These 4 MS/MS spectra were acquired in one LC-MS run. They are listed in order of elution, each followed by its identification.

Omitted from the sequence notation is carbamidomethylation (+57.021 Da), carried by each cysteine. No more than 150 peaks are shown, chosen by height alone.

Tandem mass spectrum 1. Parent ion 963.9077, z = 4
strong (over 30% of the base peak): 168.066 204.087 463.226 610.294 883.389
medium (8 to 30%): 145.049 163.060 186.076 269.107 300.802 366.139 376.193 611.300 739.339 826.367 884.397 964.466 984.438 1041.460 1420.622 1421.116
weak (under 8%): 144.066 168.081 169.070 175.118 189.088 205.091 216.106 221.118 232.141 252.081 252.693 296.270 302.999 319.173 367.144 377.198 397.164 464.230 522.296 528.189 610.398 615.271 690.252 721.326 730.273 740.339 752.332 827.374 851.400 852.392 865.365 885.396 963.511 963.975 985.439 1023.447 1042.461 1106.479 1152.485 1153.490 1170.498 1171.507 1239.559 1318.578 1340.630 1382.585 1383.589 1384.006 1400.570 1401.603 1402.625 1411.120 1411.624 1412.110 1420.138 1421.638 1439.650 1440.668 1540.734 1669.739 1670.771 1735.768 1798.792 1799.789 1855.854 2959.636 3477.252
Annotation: 144.066 [HexNAc fragment oxonium]; 168.066 [HexNAc-2H2O oxonium]; 169.070 [HexNAc-2H2O oxonium M+1]; 175.118 [y1+]; 186.076 [HexNAc-H2O oxonium]; 204.087 [HexNAc oxonium]; 205.091 [HexNAc oxonium M+1]; 232.141 [y2+]; 269.107 [b2+]; 319.173 [y3+]; 366.139 [HexHexNAc oxonium]; 367.144 [HexHexNAc oxonium M+1]; 376.193 [y4+]; 377.198 [y4+ M+1]; 397.164 [b3+]; 463.226 [y5+]; 464.230 [y5+ M+1]; 528.189 [Hex2HexNAc oxonium]; 610.294 [y6+]; 611.300 [y6+ M+1]; 615.271 [b5+]; 721.326 [y7-H2O+]; 739.339 [y7+]; 740.339 [y7+ M+1]; 752.332 [b6+]; 826.367 [y8+]; 827.374 [y8+ M+1]; 851.400 [b7+]; 883.389 [y9+]; 884.397 [y9+ M+1]; 885.396 [y9+ M+2]; 984.438 [y10+]; 985.439 [y10+ M+1]; 1023.447 [y11-H2O+]; 1041.460 [y11+]; 1042.461 [y11+ M+1]; 1152.485 [y12-H2O+]; 1153.490 [y12-H2O+ M+1]; 1170.498 [y12+]; 1171.507 [y12+ M+1]; 1318.578 [Y0++]; 1382.585 [y14-H2O+]; 1383.589 [y14-H2O+ M+1]; 1420.138 [Y1++]; 1735.768 [b16-H2O+]
Peptide call: MHQAFHVN[+1216.4229]ATVTEEGTGSEFSGSGR
Match confidence: 90%
Molecular formula: C156H242N36O75S | Calculated mass: 3851.5950 Da | Share of listed intensity explained: 72%

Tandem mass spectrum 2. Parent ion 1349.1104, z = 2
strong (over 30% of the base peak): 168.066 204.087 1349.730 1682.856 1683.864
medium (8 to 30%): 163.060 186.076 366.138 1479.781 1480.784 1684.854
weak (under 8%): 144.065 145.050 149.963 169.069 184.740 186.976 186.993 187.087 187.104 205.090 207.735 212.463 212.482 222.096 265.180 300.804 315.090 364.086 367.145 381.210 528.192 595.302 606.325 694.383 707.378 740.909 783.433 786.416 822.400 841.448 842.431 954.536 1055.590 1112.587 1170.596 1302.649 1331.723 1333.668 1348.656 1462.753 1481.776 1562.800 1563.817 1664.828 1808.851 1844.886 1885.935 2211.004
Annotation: 144.065 [HexNAc fragment oxonium]; 168.066 [HexNAc-2H2O oxonium]; 169.069 [HexNAc-2H2O oxonium M+1]; 186.076 [HexNAc-H2O oxonium]; 204.087 [HexNAc oxonium]; 205.090 [HexNAc oxonium M+1]; 366.138 [HexHexNAc oxonium]; 367.145 [HexHexNAc oxonium M+1]; 381.210 [y3+]; 528.192 [Hex2HexNAc oxonium]; 595.302 [y5+]; 694.383 [y6+]; 786.416 [b8+]; 841.448 [y7+]; 954.536 [y8+]; 1055.590 [y9+]; 1112.587 [y10+]; 1170.596 [b12+]; 1333.668 [b13+]; 1479.781 [Y0+]; 1480.784 [Y0+ M+1]; 1481.776 [Y0+ M+2]; 1682.856 [Y1+]; 1683.864 [Y1+ M+1]; 1684.854 [Y1+ M+2]; 1885.935 [Y2+]
Peptide call: VGPN[+1216.4229]GTLFVVDAYK selected as M+1
Match confidence: 90%
Molecular formula: C115H182N18O55 | Calculated mass: 2695.1998 Da | Share of listed intensity explained: 69%

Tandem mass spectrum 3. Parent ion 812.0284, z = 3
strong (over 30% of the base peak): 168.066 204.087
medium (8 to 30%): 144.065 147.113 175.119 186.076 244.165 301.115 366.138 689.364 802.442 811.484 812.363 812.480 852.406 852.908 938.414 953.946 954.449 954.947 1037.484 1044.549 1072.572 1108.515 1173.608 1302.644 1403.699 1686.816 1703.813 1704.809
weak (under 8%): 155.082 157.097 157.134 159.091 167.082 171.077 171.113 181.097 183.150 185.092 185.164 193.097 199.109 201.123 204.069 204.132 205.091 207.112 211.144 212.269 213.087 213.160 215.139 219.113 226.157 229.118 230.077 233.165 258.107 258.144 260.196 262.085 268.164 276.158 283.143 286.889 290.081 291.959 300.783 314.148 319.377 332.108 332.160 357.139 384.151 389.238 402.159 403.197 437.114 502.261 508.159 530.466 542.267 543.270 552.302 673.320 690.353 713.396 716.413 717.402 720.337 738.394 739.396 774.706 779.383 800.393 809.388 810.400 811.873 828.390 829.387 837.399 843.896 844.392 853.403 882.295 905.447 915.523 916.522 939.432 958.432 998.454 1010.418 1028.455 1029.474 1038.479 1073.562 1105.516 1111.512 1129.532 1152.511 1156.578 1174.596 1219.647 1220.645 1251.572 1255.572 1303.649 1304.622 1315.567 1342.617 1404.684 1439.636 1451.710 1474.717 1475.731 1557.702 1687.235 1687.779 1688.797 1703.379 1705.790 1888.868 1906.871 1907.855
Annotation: 144.065 [HexNAc fragment oxonium]; 147.113 [y1+]; 168.066 [HexNAc-2H2O oxonium]; 186.076 [HexNAc-H2O oxonium]; 204.087 [HexNAc oxonium]; 205.091 [HexNAc oxonium M+1]; 230.077 [b2+]; 258.144 [y2-H2O+]; 276.158 [y2+]; 301.115 [b3+]; 366.138 [HexHexNAc oxonium]; 384.151 [b4-H2O+]; 389.238 [y3+]; 402.159 [b4+]; 552.302 [y4+]; 689.364 [y5+]; 802.442 [y6+]; 852.406 [Y0++]; 852.908 [Y0++ M+1]; 853.403 [Y0++ M+2]; 915.523 [y7+]; 916.522 [y7+ M+1]; 953.946 [Y1++]; 954.449 [Y1++ M+1]; 954.947 [Y1++ M+2]; 1152.511 [b10+]; 1156.578 [y9-NH3+]; 1173.608 [y9+]; 1302.644 [y10+]; 1303.649 [y10+ M+1]; 1315.567 [b11+]; 1403.699 [y11+]; 1474.717 [y12+]; 1475.731 [y12+ M+1]; 1557.702 [b13+]; 1703.813 [Y0+]; 1704.809 [Y0+ M+1]; 1906.871 [Y1+]
Peptide call: DN[+730.2644]ATEEEILHYLEK
Match confidence: 90%
Molecular formula: C102H160N20O48 | Calculated mass: 2433.0694 Da | Share of listed intensity explained: 48%

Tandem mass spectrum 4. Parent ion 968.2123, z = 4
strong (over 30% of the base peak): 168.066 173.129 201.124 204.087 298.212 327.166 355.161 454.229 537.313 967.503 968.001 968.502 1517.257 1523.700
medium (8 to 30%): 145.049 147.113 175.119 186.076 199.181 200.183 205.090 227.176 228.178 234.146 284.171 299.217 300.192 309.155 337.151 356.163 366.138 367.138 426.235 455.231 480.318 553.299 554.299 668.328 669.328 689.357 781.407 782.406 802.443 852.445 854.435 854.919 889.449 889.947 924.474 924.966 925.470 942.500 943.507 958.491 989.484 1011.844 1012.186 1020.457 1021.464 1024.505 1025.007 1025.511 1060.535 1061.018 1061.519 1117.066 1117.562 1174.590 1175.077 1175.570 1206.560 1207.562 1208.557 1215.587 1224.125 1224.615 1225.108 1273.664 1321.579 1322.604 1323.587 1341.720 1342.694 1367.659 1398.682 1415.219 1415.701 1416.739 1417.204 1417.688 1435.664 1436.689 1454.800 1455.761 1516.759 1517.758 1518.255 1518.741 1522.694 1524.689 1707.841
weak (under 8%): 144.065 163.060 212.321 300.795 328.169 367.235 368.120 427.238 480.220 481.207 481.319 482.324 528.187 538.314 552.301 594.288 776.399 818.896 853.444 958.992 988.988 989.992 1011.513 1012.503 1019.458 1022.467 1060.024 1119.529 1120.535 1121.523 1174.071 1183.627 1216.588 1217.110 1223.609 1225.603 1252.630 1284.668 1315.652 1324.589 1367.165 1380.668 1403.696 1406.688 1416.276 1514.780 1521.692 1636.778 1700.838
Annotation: 144.065 [HexNAc fragment oxonium]; 147.113 [y1+]; 168.066 [HexNAc-2H2O oxonium]; 173.129 [a2+]; 186.076 [HexNAc-H2O oxonium]; 201.124 [b2+]; 204.087 [HexNAc oxonium]; 205.090 [HexNAc oxonium M+1]; 300.192 [b3+]; 366.138 [HexHexNAc oxonium]; 528.187 [Hex2HexNAc oxonium]; 552.301 [y4+]; 689.357 [y5+]; 802.443 [y6+]; 1011.513 [Y1+++]; 1011.844 [Y1+++ M+1]; 1012.186 [Y1+++ M+2]; 1284.668 [y10-H2O+]; 1403.696 [y11+]; 1415.219 [Y0++]; 1516.759 [Y1++]; 1517.257 [Y1++ M+1]; 1517.758 [Y1++ M+2]; 1518.255 [Y1++ M+3]
Peptide call: TVVTEAGNLLKDNATEEEILHYLEK, glycosylated (about 1038 Da of glycan, composition uncertain), taking the precursor as the M+2 isotope peak
Match confidence: 90%

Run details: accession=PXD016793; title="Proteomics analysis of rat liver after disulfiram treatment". The sample comes from Rattus norvegicus. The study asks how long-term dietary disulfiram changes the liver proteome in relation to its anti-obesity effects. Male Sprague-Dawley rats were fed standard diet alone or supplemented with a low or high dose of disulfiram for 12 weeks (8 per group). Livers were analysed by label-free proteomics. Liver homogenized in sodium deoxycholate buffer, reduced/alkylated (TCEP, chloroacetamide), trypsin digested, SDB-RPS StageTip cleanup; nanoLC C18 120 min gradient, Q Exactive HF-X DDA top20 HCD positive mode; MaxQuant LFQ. Digestion of the proteins employed trypsin. Fragmented by HCD.